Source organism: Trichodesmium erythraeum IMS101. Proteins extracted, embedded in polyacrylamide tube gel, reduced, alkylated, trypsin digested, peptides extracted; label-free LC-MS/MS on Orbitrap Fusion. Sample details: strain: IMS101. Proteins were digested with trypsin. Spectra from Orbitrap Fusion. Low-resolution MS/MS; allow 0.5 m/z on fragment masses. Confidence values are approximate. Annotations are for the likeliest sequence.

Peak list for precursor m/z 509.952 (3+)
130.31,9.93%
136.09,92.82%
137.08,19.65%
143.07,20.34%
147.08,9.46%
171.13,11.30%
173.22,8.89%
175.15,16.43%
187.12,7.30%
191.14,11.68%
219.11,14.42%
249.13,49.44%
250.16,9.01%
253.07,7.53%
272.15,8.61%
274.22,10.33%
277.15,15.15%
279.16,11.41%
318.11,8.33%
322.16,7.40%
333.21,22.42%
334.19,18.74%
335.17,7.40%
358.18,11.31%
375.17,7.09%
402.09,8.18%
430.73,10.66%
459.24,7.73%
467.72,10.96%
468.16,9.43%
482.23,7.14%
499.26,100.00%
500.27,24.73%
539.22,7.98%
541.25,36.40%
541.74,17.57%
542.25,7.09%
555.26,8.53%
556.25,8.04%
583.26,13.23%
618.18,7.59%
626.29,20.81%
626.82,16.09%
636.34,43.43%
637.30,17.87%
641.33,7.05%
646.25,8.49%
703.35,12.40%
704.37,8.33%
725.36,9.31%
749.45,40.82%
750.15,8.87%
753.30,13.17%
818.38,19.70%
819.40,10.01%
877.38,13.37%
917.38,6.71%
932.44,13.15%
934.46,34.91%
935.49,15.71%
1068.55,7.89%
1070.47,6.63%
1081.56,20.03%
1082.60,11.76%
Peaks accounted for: y1+ (175.15) | y2+ (274.22) | y3+ (402.09) | y4+ (499.26) | y5+ (636.34) | y6+ (749.45) | y6++ (375.17) | y7+ (877.38) | y8+ (934.46) | y8++ (467.72) | y9+ (1081.56) | y9++ (541.25) | y11++ (626.29) | b2+ (277.15) | y4-NH3+ (482.23) | a2+ (249.13) | imm(Y) (136.09) | y4+ isotope (500.27) | y5+ isotope (637.30) | y8+ isotope (935.49) | y9+ isotope (1082.60)
Putative peptide: YLGIFGQLHPQVR
Confidence: high
Modified residues: none | Formula: C72H110N20O17 | Theoretical neutral mass: 1526.8358 Da | Matched intensity: 56% | Bonds covered: 10 of 12 | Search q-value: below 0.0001 | Measured neutral mass: 1526.834 Da | Residues whose order the peaks leave open: Y1-L2, G3-I4